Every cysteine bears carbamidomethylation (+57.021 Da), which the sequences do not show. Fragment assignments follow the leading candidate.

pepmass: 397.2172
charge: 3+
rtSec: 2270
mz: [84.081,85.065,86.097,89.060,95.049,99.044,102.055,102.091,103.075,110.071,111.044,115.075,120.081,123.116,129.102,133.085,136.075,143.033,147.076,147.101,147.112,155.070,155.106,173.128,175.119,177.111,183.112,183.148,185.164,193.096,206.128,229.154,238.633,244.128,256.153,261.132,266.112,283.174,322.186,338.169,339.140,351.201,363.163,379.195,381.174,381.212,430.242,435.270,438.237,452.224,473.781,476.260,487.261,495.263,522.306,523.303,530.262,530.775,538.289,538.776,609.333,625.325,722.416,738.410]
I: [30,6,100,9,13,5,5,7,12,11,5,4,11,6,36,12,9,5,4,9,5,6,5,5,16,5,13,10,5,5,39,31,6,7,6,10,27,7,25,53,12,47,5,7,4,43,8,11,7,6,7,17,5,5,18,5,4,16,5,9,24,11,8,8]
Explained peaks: 175.12 (y1 +R); 322.19 (y2 +F); 435.27 (y3 +L); 522.31 (y4 +S); 609.33 (y5 +S); 722.42 (y6 +I); 438.24 (y7 2+ +H[Oxidation]); 495.26 (y8 2+ +N); 538.78 (y9 2+ +S); 530.26 (y9-NH3 2+); 183.11 (b2-H2O); 173.13 (a2); 86.10 (imm. L/I); 110.07 (imm. H); 120.08 (imm. F)
Assignment: LSNH[Oxidation]ISSLFR
Est. probability: 0.55
Lower-ranked matches: anything else (confidence 0.45)
Precursor neutral mass: 1188.630 Da

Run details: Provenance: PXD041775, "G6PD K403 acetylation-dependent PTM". Taxon: Homo sapiens. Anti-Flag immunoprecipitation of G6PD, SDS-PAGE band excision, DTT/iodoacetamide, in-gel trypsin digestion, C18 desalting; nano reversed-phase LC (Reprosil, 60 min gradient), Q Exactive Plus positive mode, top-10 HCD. Conditions of this sample: strain: HEK293T; material: immunoprecipitated Flag-tagged G6PD (gel band); extract: anti-Flag immunoprecipitation, in-gel tryptic digest. The enzyme used for digestion was trypsin. Fragmentation method: HCD.